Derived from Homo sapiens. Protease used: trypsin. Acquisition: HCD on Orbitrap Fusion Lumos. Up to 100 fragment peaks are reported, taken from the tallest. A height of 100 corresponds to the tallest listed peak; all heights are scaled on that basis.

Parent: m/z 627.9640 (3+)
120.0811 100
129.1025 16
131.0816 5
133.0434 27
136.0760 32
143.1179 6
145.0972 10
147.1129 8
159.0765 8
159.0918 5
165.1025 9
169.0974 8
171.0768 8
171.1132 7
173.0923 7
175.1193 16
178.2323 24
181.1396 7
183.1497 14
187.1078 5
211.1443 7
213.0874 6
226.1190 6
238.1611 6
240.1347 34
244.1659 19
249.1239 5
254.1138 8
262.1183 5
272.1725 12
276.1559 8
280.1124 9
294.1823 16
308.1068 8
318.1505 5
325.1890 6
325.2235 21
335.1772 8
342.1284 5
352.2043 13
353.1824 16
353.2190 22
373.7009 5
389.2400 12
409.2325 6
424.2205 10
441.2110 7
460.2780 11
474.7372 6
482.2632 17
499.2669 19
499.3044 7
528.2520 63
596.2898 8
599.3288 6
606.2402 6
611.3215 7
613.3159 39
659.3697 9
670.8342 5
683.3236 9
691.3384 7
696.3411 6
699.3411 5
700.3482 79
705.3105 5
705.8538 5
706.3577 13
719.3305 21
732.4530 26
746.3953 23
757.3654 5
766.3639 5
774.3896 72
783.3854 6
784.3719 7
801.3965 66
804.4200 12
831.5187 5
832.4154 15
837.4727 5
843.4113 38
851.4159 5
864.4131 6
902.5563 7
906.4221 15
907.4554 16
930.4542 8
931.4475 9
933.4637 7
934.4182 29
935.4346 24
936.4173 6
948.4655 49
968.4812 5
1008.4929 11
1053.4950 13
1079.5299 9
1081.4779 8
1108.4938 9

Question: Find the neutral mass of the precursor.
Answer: 1880.870 Da = 3 × (m/z − 1.00728).

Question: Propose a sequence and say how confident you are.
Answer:
#1 SR(+6.02)YDVFC(+57.02)FTSNFNGR(+6.02): near certain

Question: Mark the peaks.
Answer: 181.1396: y1, 238.1611: y2, 352.2043: y3, 613.3159: y5, 700.3482: y6, 801.3965: y7, 948.4655: y8, 474.7372: y8^2+, 1108.4938: y9, 528.2520: b4, 774.3896: b6, 934.4182: b7, 335.1772: y3-NH3, 596.2898: y5-NH3, 683.3236: y6-NH3, 783.3854: y7-H2O, 784.3719: y7-NH3, 930.4542: y8-H2O, 757.3654: b6-NH3, 746.3953: a6, 906.4221: a7, 249.1239: internal-FT, 262.1183: internal-NF, 280.1124: internal-FC(+57.02)-CO, 308.1068: internal-FC(+57.02), 120.0811: imm. F, 133.0434: imm. C(cam), 136.0760: imm. Y

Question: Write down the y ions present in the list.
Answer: y1, y2, y3, y5, y6, y7, y8 and y9.

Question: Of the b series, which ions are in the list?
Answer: b4, b6 and b7.